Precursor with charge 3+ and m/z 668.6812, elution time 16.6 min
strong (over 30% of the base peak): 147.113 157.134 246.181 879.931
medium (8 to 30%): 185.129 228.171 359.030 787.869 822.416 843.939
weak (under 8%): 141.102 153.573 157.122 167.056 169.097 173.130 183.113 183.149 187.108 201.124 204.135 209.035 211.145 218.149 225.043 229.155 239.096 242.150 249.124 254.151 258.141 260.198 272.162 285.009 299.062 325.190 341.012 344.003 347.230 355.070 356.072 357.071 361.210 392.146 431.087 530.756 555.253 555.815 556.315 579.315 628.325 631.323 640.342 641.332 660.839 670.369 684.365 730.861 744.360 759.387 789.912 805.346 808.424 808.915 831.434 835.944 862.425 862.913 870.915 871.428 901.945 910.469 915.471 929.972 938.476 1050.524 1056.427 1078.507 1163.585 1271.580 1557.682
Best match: ALSAQNRNVRQEFEDVK (99%)
Modified residues: none
Elemental formula: C84H138N28O29
Calculated mass: 2003.0185 Da
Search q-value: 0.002
Protein: Uncharacterized protein (NITMOv2_0954, A0A0K2G8V4)
Location: 101-117
Taxon: Nitrospira moscoviensis
Matched peaks: {"y1": 147.113, "y2": 246.181, "y3": 361.210, "y8": 1050.524, "y13 2+": 831.434, "y15 2+": 910.469, "b2": 185.129, "b3": 272.162, "b10 2+": 555.815, "b12 2+": 684.365, "b14 2+": 822.416, "b15 2+": 879.931, "y2-H2O": 228.171, "y2-NH3": 229.155, "y15-NH3 2+": 901.945, "b3-H2O": 254.151, "b4-H2O": 325.190, "b15-H2O 2+": 870.915, "b15-NH3 2+": 871.428, "a2": 157.134, "internal LS-CO": 173.130, "internal LS-H2O": 183.113, "internal LS": 201.124, "internal FED": 392.146, "b10 2+ isotope": 556.315}

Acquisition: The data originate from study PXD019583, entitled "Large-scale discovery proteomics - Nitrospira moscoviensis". Sampled organism(s): Nitrospira moscoviensis. Sample conditions: strain: M-1; genome: NZ_CP011801.1; material: cells; medium: NOB mineral salts medium with nitrite; setting: membrane bioreactor, steady state; extract: membrane protein fraction (DDM solubilised). Proteins were proteolysed with trypsin. Spectra from Q Exactive.